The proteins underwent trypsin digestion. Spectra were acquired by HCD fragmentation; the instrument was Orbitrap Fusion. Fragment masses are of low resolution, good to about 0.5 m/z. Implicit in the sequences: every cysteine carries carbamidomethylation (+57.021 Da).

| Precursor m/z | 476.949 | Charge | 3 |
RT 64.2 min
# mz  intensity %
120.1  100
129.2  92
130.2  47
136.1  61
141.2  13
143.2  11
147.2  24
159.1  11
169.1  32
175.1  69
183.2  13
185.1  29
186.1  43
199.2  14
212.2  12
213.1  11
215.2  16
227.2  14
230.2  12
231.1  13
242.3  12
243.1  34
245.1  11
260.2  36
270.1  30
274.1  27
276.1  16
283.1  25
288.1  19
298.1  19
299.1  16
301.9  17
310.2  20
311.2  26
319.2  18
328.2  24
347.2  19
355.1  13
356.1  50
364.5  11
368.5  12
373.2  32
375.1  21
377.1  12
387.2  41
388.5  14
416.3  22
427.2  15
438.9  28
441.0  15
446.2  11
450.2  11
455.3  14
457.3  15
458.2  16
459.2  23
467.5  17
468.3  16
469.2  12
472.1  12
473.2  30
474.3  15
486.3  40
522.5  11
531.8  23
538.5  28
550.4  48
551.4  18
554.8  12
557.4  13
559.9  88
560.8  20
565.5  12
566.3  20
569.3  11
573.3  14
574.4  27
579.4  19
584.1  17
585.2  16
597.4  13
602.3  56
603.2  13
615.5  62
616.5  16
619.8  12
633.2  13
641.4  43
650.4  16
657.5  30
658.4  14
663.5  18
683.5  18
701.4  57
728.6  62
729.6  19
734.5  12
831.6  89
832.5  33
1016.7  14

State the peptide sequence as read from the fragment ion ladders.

The precursor's neutral mass is 1427.825 Da, given m/z 476.949 and charge 3+.

Starting from water plus a proton (19.018), the y series reads from the C-terminus:
y1 147.2: +128.2 = K/Q
y2 260.2: +113.0 = L/I
y3 373.2: +113.0 = L/I
y4 486.3: +113.1 = L/I
y5 615.5: +129.2 = E
y6 728.6: +113.1 = L/I
What remains between the final y ion and the whole peptide (MH+)? 700.2 = an open gap

Stepping through the b ions from the N-terminus, beginning from a proton (1.007):
b2 230.2: +229.2 = a mass that would fit D + N, or K/Q + T
b4 473.2: +243.0 = a mass that would fit D + K/Q, or E + N, or G + W, or R + S
b5 602.3: +129.1 = E
b6 701.4: +99.1 = V

What the steps support is (229.2 Da)(243.0 Da)EVLELLL(K/Q); they leave the rest open. Any L could be I.

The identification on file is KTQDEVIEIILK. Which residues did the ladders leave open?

229.2 Da is KT, whose residues add up to 229.143.
243.0 Da is QD, whose residues add up to 243.086.
The peptide's calculated mass is 1427.824 Da.

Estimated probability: 0.99
Fragment assignments: 129.2 y_1-H2O, 147.2 y_1, 230.2 b_2, 260.2 y_2, 373.2 y_3, 473.2 b_4, 486.3 y_4, 597.4 y_5-H2O, 602.3 b_5, 603.2 b_5 M+1, 615.5 y_5, 616.5 y_5 M+1, 701.4 b_6, 728.6 y_6, 729.6 y_6 M+1